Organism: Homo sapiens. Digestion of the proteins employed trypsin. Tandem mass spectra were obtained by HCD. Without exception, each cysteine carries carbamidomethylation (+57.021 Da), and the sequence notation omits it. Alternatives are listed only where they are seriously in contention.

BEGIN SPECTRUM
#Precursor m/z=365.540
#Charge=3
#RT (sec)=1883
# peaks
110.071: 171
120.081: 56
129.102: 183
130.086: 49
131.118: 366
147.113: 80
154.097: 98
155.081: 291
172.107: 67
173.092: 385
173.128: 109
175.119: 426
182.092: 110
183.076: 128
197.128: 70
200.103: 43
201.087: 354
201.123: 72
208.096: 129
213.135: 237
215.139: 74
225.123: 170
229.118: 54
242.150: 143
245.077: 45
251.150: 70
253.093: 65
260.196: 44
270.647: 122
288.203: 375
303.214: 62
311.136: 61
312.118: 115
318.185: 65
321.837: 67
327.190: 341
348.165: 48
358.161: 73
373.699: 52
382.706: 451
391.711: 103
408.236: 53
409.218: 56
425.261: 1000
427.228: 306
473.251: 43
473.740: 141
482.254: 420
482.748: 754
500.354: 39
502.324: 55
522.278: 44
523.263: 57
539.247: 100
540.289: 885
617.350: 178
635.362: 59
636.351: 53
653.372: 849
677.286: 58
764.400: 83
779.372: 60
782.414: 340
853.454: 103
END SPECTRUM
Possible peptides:
  LQAELDHLR (fairly confident, 90%)
Modified residues: none
Elemental formula: C47H79N15O15
Backbone bonds with an ion: 7 of 8
Protein: Genetic suppressor element 1 (GSE1, Q14687)
Position in protein: 1189-1197
Organism: Homo sapiens
Neutral mass: 1093.598 Da
Assigned peaks: y3 (425.261), y4 (540.289), y5 (653.372), y8-NH3++ (482.748), y6-H2O++ (382.706), y1 (175.119), y8-H2O++ (482.254), int. AE-CO (173.092), y2 (288.203), int. AE (201.087), y5++ (327.190), y6 (782.414), y7++ (427.228), y3++ (213.135), Imm-H (110.071), b2-NH3 (225.123), b2 (242.150), int. AE-H2O (183.076), y4++ (270.647), y7 (853.454), y6++ (391.711), y6-H2O (764.400), int. ELD (358.161), int. LD-CO (201.123), int. HL (251.150), int. QA-CO (172.107), y5-H2O++ (318.185), int. DH (253.093), y5-H2O (635.362), y4-NH3 (523.263), int. LD (229.118), y5-NH3 (636.351), y3-NH3 (408.236), y4-H2O (522.278), int. QA (200.103)